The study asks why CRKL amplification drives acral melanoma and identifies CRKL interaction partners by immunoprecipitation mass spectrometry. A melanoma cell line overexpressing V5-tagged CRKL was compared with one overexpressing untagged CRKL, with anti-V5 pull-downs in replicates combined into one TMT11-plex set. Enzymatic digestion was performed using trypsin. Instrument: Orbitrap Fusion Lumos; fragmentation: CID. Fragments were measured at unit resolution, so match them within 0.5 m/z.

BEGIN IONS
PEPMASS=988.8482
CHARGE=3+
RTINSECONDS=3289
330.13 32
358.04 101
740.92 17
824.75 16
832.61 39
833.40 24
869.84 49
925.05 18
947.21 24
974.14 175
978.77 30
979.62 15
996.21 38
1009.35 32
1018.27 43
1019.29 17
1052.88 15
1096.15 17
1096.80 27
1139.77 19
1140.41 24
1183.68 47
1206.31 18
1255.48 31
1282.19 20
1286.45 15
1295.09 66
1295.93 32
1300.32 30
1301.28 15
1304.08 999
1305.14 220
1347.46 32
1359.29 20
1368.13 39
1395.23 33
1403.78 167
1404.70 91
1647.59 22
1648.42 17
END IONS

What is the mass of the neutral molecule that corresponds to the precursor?
Result 2963.523 Da; calc: (m/z − 1.00728) × 3.

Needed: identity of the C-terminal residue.
R, arginine.

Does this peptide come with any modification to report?
Yes, record a TMT 6/10/11-plex tag on the N-terminus.

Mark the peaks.
y10 at 996.21, y17 2+ at 832.61, y20 2+ +PGQ at 974.14, y21 2+ +A at 1009.35, y23 2+ +SS at 1096.80, y24 2+ +S at 1140.41, y25 2+ +S at 1183.68, y27 2+ +GS at 1255.48, y28 2+ +P at 1304.08, y28 3+ at 869.84, b1 +(tmt)-Q at 358.04, b8 at 947.21, b9 +A at 1018.27, b12 +PGQ at 1300.32, b27 2+ at 1347.46, y17-NH3 at 1647.59, y28-H2O 2+ at 1295.09, a1 at 330.13, b9 iso1 at 1019.29, b12 iso1 at 1301.28, y17-NH3 iso1 at 1648.42

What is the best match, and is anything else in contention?
(tmt)-QPGSSSSSAPGQPSTGVARPTVSSGPVPR
Conf.: secure, 99%